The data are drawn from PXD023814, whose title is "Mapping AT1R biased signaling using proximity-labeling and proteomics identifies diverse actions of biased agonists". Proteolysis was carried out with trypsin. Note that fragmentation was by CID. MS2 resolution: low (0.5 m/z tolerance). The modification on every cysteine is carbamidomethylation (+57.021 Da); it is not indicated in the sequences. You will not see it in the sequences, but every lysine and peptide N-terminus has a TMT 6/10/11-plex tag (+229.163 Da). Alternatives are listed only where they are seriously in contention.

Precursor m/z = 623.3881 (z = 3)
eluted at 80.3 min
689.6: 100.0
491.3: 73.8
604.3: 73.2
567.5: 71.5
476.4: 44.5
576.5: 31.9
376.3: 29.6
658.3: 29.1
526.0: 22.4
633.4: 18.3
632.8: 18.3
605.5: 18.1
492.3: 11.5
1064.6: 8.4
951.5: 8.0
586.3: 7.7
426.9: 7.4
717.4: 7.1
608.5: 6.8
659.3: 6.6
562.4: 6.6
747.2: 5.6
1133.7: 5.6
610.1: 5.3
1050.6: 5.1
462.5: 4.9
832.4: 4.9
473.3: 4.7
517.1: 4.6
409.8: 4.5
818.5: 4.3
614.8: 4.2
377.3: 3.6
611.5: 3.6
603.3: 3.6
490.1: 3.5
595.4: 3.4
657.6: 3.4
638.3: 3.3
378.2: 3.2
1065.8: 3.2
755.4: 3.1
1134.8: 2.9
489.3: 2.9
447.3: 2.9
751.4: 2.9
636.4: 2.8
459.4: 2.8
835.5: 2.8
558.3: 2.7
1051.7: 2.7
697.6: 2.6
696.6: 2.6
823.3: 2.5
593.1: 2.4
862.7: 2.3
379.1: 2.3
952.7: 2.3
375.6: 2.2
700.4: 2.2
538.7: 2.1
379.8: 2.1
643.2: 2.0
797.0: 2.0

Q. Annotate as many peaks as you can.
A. 376.3 = y1 | 491.3 = y2 | 604.3 = y3 | 717.4 = y4 | 818.5 = y5 | 459.4 = y6^2 | 658.3 = b4 | 755.4 = b5 | 951.5 = b7 | 476.4 = b7^2 | 1050.6 = b8 | 526.0 = b8^2 | 576.5 = b9^2 | 632.8 = b10^2 | 689.6 = b11^2 | 473.3 = y2-H2O | 586.3 = y3-H2O | 700.4 = y4-NH3 | 567.5 = b9-H2O^2 | 377.3 = y1 iso1 | 492.3 = y2 iso1 | 659.3 = b4 iso1 | 952.7 = b7 iso1 | 1051.7 = b8 iso1

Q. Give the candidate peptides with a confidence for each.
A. VVTEPPVVTLLDK [secure, 99%]

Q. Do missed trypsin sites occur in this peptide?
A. No.

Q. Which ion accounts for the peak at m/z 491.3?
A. The m/z 491.3 peak is y2, meaning the last 2 residues (DK), charge 1+.